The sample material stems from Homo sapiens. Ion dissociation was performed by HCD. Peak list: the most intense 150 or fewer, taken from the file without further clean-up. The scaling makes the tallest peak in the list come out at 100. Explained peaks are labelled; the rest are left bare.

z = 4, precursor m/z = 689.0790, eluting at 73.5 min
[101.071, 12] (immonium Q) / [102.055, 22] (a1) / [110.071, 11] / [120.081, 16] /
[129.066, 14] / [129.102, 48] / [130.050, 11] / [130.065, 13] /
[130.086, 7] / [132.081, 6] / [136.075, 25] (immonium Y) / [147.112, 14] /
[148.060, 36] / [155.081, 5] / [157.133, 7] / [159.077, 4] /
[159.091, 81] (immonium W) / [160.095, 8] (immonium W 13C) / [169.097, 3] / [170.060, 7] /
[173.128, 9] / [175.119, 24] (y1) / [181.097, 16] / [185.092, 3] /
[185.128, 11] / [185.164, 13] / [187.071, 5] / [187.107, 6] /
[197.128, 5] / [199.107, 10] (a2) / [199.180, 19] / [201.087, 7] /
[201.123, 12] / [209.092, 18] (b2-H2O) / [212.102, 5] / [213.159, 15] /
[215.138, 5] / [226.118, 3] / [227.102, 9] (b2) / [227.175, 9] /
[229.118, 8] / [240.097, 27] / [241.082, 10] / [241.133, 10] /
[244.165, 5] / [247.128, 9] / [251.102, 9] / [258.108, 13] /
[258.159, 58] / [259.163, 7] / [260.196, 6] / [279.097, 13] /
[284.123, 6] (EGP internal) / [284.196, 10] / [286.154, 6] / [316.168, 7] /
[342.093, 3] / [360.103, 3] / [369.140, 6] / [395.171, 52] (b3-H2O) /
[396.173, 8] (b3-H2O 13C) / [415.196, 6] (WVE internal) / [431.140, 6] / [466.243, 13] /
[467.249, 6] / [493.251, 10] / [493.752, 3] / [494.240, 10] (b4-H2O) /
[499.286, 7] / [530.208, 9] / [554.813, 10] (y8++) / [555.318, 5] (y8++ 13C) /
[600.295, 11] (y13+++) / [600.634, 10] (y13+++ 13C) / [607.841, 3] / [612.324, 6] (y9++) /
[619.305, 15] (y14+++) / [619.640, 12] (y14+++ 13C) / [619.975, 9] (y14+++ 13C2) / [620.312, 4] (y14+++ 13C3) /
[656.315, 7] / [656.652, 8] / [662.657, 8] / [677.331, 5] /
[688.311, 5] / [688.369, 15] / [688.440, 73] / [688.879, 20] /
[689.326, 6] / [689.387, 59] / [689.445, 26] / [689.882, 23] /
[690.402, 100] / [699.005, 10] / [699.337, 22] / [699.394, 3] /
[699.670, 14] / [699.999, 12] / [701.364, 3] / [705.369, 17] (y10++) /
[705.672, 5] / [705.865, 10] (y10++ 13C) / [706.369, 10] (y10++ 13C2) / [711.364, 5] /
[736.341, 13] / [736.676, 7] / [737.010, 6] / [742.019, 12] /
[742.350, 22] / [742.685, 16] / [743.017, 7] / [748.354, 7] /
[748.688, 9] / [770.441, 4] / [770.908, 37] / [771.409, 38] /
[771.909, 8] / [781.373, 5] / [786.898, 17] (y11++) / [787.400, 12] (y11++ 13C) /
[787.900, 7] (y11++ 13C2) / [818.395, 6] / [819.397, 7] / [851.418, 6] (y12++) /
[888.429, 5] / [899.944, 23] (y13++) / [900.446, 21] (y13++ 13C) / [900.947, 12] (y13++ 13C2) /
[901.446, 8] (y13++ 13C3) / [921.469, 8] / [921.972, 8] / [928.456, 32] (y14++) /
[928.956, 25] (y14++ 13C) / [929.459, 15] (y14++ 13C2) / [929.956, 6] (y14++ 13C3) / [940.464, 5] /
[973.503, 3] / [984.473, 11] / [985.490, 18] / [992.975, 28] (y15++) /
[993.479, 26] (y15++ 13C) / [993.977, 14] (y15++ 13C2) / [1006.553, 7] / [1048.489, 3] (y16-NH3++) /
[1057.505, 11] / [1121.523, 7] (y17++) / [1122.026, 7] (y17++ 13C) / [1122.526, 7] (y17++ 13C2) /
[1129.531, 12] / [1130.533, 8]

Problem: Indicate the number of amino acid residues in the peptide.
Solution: A total of 21 residues.

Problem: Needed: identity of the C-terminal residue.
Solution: Arginine, written R.

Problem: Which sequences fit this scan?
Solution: EPWVEQEGPEYWDRETQKYKR
Chance of being right: 99%

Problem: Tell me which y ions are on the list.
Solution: y1, y8, y9, y10, y11, y12, y13, y14, y15 and y17.

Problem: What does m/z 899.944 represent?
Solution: mz=899.944; ion=y13++; description=the last 13 residues (PEYWDRETQKYKR), charge 2+